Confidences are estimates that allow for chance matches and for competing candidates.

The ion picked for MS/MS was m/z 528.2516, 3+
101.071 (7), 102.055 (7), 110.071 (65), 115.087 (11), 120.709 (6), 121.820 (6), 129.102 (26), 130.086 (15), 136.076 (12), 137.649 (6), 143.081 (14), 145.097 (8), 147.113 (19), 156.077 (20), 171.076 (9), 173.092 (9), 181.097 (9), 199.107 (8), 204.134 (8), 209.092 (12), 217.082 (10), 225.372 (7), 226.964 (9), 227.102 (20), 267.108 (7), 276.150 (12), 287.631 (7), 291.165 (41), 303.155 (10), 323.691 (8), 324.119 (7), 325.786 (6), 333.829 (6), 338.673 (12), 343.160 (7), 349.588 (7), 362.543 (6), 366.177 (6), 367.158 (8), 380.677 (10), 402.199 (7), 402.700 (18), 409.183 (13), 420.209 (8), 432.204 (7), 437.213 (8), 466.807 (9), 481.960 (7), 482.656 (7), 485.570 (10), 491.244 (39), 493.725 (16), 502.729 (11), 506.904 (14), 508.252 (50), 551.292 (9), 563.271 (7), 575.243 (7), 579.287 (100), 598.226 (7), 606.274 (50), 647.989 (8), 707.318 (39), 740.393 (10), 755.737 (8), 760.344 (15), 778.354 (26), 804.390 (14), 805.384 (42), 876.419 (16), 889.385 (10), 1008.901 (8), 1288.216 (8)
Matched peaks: 579.287 is b6, 110.071 is immonium H, 606.274 is y6, 508.252 is b5, 805.384 is b8, 291.165 is y3, 707.318 is y7, 491.244 is y5, 778.354 is y8, 129.102 is y1-H2O, 227.102 is int(PE), 147.113 is y1, 493.725 is y10-H2O²⁺, 876.419 is b9, 760.344 is y8-H2O, 130.086 is y1-NH3, 143.081 is b2, 409.183 is b4, 338.673 is b7²⁺, 209.092 is int(PE-H2O), 502.729 is y10²⁺, 115.087 is a2, 889.385 is y9-H2O, 380.677 is y8-H2O²⁺, 217.082 is int(TD), 173.092 is int(AT), 551.292 is a6, 199.107 is int(PE-CO), 437.213 is int(AEHV), 204.134 is y2, 420.209 is y4, 145.097 is int(AT-CO), 402.199 is y4-H2O, 267.108 is int(EH), 102.055 is immonium E, 366.177 is int(EHV)
Peptide: AAEHVAPEATDAESGK, probability 99%
Chemical formula: C65H103N19O27 | Theoretical neutral mass: 1581.7271 Da | Precursor error: +3.7 ppm | Observed mass: 1581.733 Da | Stretches of unproven order: E3-H4

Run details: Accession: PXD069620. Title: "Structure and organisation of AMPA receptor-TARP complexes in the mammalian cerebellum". The sample is from Sus scrofa domesticus. Sample conditions: material: cerebellar synaptosome AMPA receptor complexes; treatment: GluA4 nanobody (Nb74) pull-down. Enzyme used for proteolysis: trypsin. Data were collected with HCD fragmentation on Q Exactive Plus.